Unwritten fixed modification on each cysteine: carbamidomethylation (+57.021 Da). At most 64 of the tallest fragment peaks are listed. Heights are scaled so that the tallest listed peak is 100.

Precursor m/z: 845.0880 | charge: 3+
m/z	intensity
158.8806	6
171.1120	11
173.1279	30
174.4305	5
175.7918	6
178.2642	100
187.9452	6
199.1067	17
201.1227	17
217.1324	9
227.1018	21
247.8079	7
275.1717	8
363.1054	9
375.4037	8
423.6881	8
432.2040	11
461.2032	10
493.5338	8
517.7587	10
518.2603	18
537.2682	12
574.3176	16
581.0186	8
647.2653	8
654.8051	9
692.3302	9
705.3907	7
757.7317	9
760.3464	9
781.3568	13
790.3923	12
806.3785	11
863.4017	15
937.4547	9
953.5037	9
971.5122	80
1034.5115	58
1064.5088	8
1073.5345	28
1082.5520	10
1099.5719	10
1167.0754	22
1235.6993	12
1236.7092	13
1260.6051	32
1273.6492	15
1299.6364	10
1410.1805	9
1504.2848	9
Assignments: {"275.1717": "y(2)", "574.3176": "y(5)", "790.3923": "y(7)", "937.4547": "y(8)", "1034.5115": "y(9)", "517.7587": "y(9) 2+", "1260.6051": "y(11)", "1167.0754": "y(21) 2+", "201.1227": "b(2)", "1273.6492": "b(12)", "1064.5088": "b(20)-H2O 2+", "173.1279": "a(2)", "461.2032": "int(PFTN(+0.98))", "647.2653": "int(PFTN(+0.98)GE)", "692.3302": "int(PSQEHL)"}
Call: VTPSQEHLNGPLPEPFTN(+0.98)GEIQK [probable]
Matched intensity: 33%; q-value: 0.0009; Source protein: Na(+)/H(+) exchange regulatory cofactor NHE-RF (NHERF1, A0A096NSQ7); Position in protein: 244-266; Residues whose order the peaks leave open: V1-T2, P3-L12, P13-E14, T17-N18, G19-I21, Q22-K23

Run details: Sample conditions: organism: Papio (baboon). The enzyme used for digestion was trypsin. The instrument was Orbitrap Fusion Lumos, and the fragmentation method was HCD.